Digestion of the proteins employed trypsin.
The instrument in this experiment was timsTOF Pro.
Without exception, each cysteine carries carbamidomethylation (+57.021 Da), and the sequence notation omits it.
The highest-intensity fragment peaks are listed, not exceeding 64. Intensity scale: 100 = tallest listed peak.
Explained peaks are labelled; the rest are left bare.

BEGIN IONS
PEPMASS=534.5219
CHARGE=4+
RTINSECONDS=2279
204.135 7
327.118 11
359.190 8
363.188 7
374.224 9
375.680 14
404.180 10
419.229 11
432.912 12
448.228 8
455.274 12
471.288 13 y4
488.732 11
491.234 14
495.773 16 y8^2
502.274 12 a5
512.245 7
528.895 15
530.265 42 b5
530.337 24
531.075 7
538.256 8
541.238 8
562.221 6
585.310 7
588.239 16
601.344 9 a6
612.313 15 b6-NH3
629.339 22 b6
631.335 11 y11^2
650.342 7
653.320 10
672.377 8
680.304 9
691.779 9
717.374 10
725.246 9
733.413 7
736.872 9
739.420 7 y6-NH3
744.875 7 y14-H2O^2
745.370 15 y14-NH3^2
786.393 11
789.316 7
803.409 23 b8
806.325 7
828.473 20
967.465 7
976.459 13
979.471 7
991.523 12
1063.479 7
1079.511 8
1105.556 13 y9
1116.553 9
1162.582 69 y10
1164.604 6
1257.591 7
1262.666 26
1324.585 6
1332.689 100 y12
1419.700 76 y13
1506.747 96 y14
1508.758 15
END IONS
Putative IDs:
  ARSSQVSSAVGDYARENPLK | good
Modified residues: none; Formula: C89H147N29O32; Theoretical neutral mass: 2134.0767 Da; Mass error: -8.5 ppm; Precursor neutral mass: 2134.058 Da